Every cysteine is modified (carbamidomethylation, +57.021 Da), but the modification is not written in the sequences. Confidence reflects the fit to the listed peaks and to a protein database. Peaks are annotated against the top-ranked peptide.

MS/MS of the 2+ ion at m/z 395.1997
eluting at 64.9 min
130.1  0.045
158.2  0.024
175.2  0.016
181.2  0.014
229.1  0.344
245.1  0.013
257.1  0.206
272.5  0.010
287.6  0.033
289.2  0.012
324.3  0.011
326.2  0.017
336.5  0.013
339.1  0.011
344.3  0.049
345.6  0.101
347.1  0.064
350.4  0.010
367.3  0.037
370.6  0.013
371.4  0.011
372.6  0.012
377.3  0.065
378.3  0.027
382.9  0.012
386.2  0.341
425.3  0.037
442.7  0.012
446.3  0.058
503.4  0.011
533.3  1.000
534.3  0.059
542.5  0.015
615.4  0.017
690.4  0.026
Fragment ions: nothing assigned
Top hit: not identified
Measured neutral mass: 788.385 Da

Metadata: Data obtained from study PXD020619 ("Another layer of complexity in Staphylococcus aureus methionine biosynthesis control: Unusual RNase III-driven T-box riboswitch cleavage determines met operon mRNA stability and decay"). The sample under study is from Staphylococcus aureus subsp. aureus str. Newman. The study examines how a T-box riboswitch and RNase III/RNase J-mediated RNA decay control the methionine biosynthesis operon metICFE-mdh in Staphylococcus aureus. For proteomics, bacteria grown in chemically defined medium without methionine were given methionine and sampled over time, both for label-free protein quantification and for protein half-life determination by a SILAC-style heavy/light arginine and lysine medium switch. Proteins were subjected to digestion with trypsin. MS2 fragmentation method: CID. Low-resolution MS/MS; allow 0.5 m/z on fragment masses.